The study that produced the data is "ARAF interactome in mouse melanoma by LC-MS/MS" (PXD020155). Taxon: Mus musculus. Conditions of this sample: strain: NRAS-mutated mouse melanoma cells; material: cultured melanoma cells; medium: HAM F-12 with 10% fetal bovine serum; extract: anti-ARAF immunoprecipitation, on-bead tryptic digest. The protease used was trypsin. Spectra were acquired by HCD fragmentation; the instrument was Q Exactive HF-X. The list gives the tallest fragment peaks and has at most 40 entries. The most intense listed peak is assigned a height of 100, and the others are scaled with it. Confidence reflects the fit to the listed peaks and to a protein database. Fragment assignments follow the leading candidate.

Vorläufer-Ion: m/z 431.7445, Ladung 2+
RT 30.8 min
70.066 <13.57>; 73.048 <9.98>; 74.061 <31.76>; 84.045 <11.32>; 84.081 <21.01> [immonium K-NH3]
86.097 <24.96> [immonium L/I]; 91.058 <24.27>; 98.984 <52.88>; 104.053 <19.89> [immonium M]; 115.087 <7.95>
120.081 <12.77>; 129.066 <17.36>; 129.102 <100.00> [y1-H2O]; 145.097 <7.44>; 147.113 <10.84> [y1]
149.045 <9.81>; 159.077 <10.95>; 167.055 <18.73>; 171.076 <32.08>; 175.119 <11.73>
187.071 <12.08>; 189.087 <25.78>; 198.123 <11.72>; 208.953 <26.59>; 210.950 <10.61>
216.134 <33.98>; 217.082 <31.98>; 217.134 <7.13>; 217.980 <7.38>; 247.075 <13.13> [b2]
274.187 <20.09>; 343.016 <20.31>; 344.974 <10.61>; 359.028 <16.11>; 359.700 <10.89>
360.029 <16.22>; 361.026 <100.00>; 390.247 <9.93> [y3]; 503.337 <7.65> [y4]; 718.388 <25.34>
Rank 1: MDLLSRK
Probability correct: 0.90
Cleavages seen: 4 of 6
Protein match: MCG1035416 (mCG_1035416, A0ABJ3HKR0)
Species: Mus musculus
Measured neutral mass: 861.474 Da